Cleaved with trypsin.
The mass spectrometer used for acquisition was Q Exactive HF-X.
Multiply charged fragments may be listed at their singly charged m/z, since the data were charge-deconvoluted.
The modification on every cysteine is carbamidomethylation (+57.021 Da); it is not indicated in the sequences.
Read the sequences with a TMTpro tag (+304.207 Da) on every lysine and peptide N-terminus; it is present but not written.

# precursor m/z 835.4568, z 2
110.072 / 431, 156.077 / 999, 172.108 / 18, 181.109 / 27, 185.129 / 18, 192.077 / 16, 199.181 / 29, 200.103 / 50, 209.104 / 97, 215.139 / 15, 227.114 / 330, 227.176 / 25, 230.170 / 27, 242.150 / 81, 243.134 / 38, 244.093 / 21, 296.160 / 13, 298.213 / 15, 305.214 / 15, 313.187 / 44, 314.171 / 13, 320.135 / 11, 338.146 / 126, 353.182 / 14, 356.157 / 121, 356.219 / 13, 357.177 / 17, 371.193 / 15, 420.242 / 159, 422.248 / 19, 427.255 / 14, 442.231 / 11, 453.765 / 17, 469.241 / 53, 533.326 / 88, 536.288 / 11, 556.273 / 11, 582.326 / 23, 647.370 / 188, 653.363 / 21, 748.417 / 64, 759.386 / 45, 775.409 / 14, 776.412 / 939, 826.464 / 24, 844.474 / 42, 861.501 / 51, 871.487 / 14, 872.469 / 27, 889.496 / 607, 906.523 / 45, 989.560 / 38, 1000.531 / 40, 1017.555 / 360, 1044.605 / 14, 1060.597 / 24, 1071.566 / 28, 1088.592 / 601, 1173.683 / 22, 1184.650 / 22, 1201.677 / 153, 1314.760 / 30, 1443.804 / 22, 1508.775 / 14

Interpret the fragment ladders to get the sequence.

Neutral precursor mass: 1668.899 Da, from m/z 835.4568 at charge 2+.

The y series goes from the C-terminus, and its starting value is water plus a proton (19.018):
y1 156.077: +137.059 = H
y2 227.114: +71.037 = A
y3 356.157: +129.043 = E
y4 469.241: +113.084 = L/I
y5 582.326: +113.085 = L/I
y6 653.363: +71.037 = A
How far from the last y ion to MH+? 1016.54 = an unresolved gap

Reading the b ions from the N-terminus, with a proton (1.007) as the start:
b1 420.242: +419.235 = D with the terminal +304.21
b2 533.326: +113.084 = L/I
b3 647.370: +114.044 = N
b4 776.412: +129.042 = E
b5 889.496: +113.084 = L/I
b6 1017.555: +128.059 = Q
b7 1088.592: +71.037 = A
b8 1201.677: +113.085 = L/I
b9 1314.760: +113.083 = L/I
b10 1443.804: +129.044 = E
Last b ion to whole peptide (MH+, less water): 208.09 = maybe A + H; order not shown

The peptide matched here is DLNELQALIEAH; its mass is calculated as 1668.901 Da. The ladders do not distinguish L from I.

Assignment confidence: very high, 99%
Fragment annotation: 110.07 (Imm-H) | 156.08 (y1) | 172.11 (int QA-CO) | 185.13 (int AL) | 199.18 (int LI-CO) | 200.10 (int QA) | 209.10 (y2-H2O) | 215.14 (int EL-CO) | 227.11 (y2) | 227.18 (int LI) | 242.15 (int LQ) | 243.13 (int EL) | 244.09 (int NE) | 296.16 (int IEA-H2O) | 298.21 (int ALI) | 305.21 (cleaved tag) | 313.19 (int LQA) | 314.17 (int IEA) | 338.15 (y3-H2O) | 353.18 (int ELQ-H2O) | 356.16 (y3) | 356.22 (int LIE) | 357.18 (int LNE) | 371.19 (int ELQ) | 420.24 (b1) | 427.26 (int ALIE) | 442.23 (int ELQA) | 469.24 (y4) | 533.33 (b2) | 582.33 (y5) | 647.37 (b3) | 653.36 (y6) | 748.42 (a4) | 759.39 (b4-NH3) | 776.41 (b4) | 861.50 (a5) | 871.49 (b5-H2O) | 872.47 (b5-NH3) | 889.50 (b5) | 989.56 (a6) | 1000.53 (b6-NH3) | 1017.56 (b6) | 1060.60 (a7) | 1071.57 (b7-NH3) | 1088.59 (b7) | 1173.68 (a8) | 1184.65 (b8-NH3) | 1201.68 (b8) | 1314.76 (b9) | 1443.80 (b10)